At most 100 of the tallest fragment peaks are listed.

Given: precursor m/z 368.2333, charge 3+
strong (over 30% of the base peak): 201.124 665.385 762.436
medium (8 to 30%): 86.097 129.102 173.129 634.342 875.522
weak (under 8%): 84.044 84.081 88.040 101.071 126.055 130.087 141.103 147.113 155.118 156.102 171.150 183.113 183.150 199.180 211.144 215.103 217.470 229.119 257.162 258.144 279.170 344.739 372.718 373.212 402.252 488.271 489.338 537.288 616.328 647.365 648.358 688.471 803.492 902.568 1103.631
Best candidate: TVVDAKTLKK
Conf.: near certain
Alternative assignments: n/a
Modified residues: none
Precursor mass error: +2.1 ppm
Backbone bonds with an ion: 5 of 9
Protein: X-ray repair cross-complementing protein 5 (XRCC5, P13010)
Location: 277-286
Identified fragments: 84.081 (imm(K-NH3)), 86.097 (imm(L/I)), 88.040 (imm(D)), 129.102 (y1-H2O), 130.087 (y1-NH3), 147.113 (y1), 173.129 (a2), 183.113 (b2-H2O), 201.124 (b2), 344.739 (y6^2+), 402.252 (y7^2+), 489.338 (y4), 688.471 (y6), 803.492 (y7), 902.568 (y8)

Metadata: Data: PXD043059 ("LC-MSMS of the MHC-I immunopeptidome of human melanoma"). The biological source of the sample is Homo sapiens. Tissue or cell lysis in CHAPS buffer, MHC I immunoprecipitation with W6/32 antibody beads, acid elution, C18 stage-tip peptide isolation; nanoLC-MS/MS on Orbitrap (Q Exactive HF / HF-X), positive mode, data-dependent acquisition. Conditions of this sample: extract: MHC class I immunoprecipitated peptides. The analysis was done without digesting the sample with a protease.